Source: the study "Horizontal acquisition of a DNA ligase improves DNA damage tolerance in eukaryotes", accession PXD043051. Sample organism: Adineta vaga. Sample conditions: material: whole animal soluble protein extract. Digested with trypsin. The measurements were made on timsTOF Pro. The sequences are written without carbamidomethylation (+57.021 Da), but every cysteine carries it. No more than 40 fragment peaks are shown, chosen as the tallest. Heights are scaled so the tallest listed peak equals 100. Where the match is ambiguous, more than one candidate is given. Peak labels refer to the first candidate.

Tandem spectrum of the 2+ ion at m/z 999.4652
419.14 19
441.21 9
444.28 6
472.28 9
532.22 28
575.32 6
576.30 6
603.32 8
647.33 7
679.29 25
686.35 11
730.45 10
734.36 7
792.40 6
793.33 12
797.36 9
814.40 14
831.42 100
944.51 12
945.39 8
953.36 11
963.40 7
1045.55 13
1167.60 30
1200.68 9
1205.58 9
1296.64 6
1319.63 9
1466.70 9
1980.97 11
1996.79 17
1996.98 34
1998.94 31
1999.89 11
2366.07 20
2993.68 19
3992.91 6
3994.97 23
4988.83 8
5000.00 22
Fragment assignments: {"647.33": "y6", "831.42": "y8 +PS", "944.51": "y9 +L", "1045.55": "y10 +T", "1205.58": "y11 +C", "1319.63": "y12 +N", "1466.70": "y13 +F", "419.14": "b3 +(-17.03)-QFC", "532.22": "b4 +I", "679.29": "b5 +F", "793.33": "b6 +N", "953.36": "b7 +C", "814.40": "y8-NH3"}
Matches:
- (-17.03)-QFCIFNCTLPSNASIDK (confidence 99%)
Calculated mass: 1996.9023 Da
Explained intensity: 43%
Backbone bonds with an ion: 8 of 16
Observed mass: 1996.916 Da